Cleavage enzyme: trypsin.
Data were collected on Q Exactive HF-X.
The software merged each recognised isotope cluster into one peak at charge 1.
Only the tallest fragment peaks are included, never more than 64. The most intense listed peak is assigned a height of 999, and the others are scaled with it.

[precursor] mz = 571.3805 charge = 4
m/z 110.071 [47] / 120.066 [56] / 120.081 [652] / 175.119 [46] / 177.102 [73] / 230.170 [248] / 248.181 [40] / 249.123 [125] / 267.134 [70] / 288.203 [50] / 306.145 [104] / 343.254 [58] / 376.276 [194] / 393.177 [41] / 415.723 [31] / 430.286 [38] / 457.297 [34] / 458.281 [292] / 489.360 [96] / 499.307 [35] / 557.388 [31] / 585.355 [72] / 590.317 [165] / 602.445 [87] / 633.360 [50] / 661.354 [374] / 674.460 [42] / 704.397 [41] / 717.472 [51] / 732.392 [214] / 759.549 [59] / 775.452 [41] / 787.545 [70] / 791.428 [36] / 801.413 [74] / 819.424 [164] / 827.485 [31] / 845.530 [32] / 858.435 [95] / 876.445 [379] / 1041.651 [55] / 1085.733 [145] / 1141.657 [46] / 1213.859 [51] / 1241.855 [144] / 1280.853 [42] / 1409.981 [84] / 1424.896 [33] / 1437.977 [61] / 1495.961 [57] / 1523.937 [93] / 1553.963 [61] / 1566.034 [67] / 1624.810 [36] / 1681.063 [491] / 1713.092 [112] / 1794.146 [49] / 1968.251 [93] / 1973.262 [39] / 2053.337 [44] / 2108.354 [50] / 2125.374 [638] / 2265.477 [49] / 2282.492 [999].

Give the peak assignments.
230.170 (cleaved tag), 376.276 (y1), 489.360 (y2), 602.445 (y3), 674.460 (b2), 717.472 (y4), 759.549 (a3), 787.545 (b3), 845.530 (y5), 1041.651 (y7), 1213.859 (a5), 1241.855 (b5), 1409.981 (a7), 1437.977 (b7), 1495.961 (y9), 1566.034 (b8), 1681.063 (b9), 1794.146 (b10), 2282.492 (p)

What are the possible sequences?
[TMT6plex]-SK[TMT6plex]LPK[TMT6plex]PVQDLIK[TMT6plex]
Estimated confidence: 0.99

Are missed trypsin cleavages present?
1 found, after K2.

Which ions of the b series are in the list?
b2, b3, b5, b7, b8, b9 and b10.

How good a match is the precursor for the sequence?
With a calculated m/z of 571.3800, the error comes to +0.9 ppm.